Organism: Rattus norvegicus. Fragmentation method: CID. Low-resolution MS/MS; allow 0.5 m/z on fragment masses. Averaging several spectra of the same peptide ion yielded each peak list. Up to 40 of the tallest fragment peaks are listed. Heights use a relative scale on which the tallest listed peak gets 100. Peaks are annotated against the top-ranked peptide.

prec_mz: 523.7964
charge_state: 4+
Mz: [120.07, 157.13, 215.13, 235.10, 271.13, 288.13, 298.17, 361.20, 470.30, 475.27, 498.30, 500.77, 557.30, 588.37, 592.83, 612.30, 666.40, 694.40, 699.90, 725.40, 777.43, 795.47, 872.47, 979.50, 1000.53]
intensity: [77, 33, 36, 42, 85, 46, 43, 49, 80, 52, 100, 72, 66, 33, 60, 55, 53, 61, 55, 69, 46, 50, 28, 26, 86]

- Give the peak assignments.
  y2 +WR (361.20), y4 +NH (612.30), y5 +L (725.40), y6 +F (872.47), y8 +GA (1000.53), y8^2 (500.77), y9^2 +L (557.30), y10^2 +A (592.83), y12^2 +TL (699.90), b2 +MR (288.13), b5^2 +PLP (298.17), b6 +V (694.40), b7 +T (795.47), b9 +LA (979.50), y1-H2O (157.13), b2-NH3 (271.13), b7-H2O (777.43), y3 or b4 (498.30), Imm-F (120.07)

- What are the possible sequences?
  MRPLPVTLALGAFLNHWR
P(correct): 99%